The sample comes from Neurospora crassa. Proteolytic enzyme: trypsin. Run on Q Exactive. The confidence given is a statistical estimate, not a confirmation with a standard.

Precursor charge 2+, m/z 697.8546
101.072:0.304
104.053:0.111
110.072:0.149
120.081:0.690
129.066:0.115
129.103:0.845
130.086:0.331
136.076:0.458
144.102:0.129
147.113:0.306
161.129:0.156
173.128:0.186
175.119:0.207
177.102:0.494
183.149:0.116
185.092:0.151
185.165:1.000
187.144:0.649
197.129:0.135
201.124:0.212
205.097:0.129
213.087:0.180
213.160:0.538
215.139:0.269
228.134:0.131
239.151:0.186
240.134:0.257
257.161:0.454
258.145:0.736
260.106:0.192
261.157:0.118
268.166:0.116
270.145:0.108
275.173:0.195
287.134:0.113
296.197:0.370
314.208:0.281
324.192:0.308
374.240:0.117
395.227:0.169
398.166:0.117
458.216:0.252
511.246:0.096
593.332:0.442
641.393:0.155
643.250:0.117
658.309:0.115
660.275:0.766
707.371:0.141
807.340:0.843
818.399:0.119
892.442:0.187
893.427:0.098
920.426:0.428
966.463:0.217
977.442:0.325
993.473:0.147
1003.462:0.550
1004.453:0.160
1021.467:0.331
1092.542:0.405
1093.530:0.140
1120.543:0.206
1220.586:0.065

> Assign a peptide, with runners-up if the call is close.
RWDSDFLTVQK
Certainty: 0.99

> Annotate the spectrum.
immonium Q 101.072, immonium F 120.081, y1-H2O 129.103, y1-NH3 130.086, y1 147.113, y2-H2O 257.161, y2-NH3 258.145, y2 275.173, internal-LTV-H2O 296.197, internal-LTV 314.208, y3 374.240, b3 458.216, b8(2+) 511.246, b5-NH3 643.250, b5 660.275, b6 807.340, b7 920.426, a8 993.473, b8-H2O 1003.462, b8-NH3 1004.453, b8 1021.467, a9 1092.542, b9 1120.543, y10-H2O 1220.586

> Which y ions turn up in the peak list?
y1, y2 and y3.

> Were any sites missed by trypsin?
missed=1; after R1.

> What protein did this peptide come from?
NAD binding Rossmann fold oxidoreductase (NCU08882, Q7S754), residues 130 to 140.

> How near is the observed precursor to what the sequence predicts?
The calculated m/z comes out at 697.8568, for an error of -3.1 ppm.